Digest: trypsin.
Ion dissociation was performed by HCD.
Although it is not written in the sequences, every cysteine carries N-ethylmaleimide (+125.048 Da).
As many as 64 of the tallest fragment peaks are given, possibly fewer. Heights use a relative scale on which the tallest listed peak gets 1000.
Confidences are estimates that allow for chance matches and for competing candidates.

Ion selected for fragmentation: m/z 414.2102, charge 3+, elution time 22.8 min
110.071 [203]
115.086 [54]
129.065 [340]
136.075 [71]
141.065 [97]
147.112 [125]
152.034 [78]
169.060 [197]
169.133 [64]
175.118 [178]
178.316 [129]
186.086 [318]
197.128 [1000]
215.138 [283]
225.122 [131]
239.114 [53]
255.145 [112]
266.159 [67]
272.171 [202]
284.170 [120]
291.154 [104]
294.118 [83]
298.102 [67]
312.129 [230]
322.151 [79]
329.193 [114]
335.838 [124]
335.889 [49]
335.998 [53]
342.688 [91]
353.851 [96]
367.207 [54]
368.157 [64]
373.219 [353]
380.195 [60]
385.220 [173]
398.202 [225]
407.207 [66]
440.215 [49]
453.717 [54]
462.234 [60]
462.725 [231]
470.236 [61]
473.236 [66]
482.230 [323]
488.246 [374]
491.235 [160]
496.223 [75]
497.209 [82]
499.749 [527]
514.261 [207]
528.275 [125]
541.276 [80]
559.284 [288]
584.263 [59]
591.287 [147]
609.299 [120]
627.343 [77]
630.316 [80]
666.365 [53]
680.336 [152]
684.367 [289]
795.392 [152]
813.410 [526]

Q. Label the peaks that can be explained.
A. {"110.071": "immonium H", "147.112": "y1", "215.138": "a2", "225.122": "b2-H2O", "266.159": "y2-H2O", "284.170": "y2", "342.688": "y6 2+", "367.207": "y3-H2O", "368.157": "internal ETH", "385.220": "y3", "398.202": "y7-H2O 2+", "407.207": "y7 2+", "462.234": "y8-H2O 2+", "462.725": "y8-NH3 2+", "491.235": "y9-NH3 2+", "499.749": "y9 2+", "514.261": "y4", "627.343": "y5", "666.365": "y6-H2O", "684.367": "y6", "795.392": "y7-H2O", "813.410": "y7"}

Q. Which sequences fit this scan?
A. EIGQEGLETHK - 0.99

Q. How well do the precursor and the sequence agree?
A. Against the calculated m/z of 414.2105, the error is -0.6 ppm.

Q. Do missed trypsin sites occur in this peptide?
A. None present.